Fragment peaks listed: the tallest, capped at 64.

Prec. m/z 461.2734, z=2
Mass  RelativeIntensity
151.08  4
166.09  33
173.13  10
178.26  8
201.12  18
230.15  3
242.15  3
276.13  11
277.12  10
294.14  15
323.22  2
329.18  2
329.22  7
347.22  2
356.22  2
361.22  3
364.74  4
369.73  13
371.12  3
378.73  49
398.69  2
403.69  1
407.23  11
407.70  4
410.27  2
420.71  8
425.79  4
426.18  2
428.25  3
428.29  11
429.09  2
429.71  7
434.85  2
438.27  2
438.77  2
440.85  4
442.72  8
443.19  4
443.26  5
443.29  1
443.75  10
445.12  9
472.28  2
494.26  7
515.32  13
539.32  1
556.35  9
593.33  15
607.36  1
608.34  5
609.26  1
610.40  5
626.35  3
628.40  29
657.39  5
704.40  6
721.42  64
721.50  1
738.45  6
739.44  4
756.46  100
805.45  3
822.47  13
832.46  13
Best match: VTKVSIQF
P(correct): 99%
Mods: none
Monoisotopic mass: 920.5331 Da
Precursor mass error: -0.9 ppm
Explained intensity: 76%
Bond coverage: 7 of 7
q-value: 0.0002
From protein: GPI-anchor transamidase component PIGT (PIGT, Q969N2)
Location: 439-446
Observed mass: 920.532 Da
Order taken from the database: none
Peak assignments: y1 166.09; a2 173.13; b2 201.12; internal TK 230.15; internal IQ 242.15; y2-H2O 276.13; y2-NH3 277.12; y2 294.14; internal SIQ 329.18; b3 329.22; y6^2+ 361.22; b7-H2O^2+ 369.73; b7^2+ 378.73; y3 407.23; b4-H2O 410.27; internal VSIQ 428.25; b4 428.29; y4 494.26; b5 515.32; y5 593.33; b6-H2O 610.40; b6 628.40; y6-NH3 704.40; y6 721.42; b7-H2O 738.45; b7-NH3 739.44; b7 756.46; y7-NH3 805.45; y7 822.47

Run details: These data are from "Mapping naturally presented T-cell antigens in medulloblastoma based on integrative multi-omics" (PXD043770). The biological material was derived from Homo sapiens. Immunopeptidomics atlas of medulloblastoma: HLA class I and class II peptides were immunoprecipitated from tumors of patients and sequenced by LC-MS/MS to find tumor-associated antigens, compared against a benign immunopeptidome database and integrated with transcriptomic and epigenetic data. Each tumor gives HLA class I and, for some, class II eluates, often with repeated injections. The sample: material: brain tumor tissue; clinical group: medulloblastoma; extract: HLA class I immunoprecipitation (W6/32). The peptides under study were measured in the absence of a protease digestion step. Precursors were fragmented using CID; instrument: Orbitrap Fusion Lumos.